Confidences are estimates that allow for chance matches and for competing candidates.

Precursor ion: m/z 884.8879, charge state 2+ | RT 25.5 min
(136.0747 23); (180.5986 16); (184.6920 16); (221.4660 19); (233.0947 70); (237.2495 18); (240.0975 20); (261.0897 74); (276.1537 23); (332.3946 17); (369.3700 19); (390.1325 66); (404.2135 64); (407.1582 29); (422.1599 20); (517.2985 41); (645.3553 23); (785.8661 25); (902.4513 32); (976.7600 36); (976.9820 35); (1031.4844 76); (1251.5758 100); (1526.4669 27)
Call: MEEQGYEEQQIQEK
Probability correct: 0.99
Modified residues: none
Formula: C73H113N19O30S
Theoretical neutral mass: 1767.7621 Da
Source protein: Serine/arginine repetitive matrix protein 2 (SRRM2, Q9UQ35)
Protein positions: 77-90
Neutral mass: 1767.761 Da
Annotated peaks: 276.1537: y2, 404.2135: y3, 517.2985: y4, 645.3553: y5, 902.4513: y7, 1031.4844: y8, 1251.5758: y10, 261.0897: b2, 390.1325: b3, 233.0947: a2, 136.0747: Imm-Y

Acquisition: The analysed material came from Homo sapiens. Recorded for this sample: method: Q Exactive, LC-MS/MS. Fragmentation was done with HCD.